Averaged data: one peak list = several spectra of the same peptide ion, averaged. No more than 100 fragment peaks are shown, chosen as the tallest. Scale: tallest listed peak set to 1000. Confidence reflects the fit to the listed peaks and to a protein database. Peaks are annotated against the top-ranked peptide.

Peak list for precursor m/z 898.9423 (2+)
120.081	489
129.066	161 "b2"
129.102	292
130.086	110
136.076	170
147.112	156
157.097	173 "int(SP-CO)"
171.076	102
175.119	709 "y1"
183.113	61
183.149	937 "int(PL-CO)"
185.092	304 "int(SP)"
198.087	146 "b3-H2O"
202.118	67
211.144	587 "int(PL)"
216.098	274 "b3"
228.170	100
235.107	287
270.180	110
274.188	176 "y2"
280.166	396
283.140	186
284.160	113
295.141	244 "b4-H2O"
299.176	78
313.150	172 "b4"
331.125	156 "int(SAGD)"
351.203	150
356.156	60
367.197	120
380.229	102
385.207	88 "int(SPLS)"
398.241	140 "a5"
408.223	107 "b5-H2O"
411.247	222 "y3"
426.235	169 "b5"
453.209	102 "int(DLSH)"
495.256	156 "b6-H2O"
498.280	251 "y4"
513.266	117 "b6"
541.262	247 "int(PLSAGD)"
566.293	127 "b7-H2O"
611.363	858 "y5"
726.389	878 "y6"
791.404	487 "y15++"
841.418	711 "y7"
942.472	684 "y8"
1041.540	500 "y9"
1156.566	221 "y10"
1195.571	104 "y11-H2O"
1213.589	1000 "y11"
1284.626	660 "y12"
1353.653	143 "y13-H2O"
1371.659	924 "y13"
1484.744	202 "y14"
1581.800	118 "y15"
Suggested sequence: GASPLSAGDVTN[Deamidated]DLSHVR, probability 99%
Modifications: deamidation on N12 | Calculated monoisotopic mass: 1795.8701 Da | Intensity explained: 81% | Bonds covered: 16 of 17 | Stretches of unproven order: G1-A2

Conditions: The analysed material came from Escherichia coli. Fragmentation technique: HCD.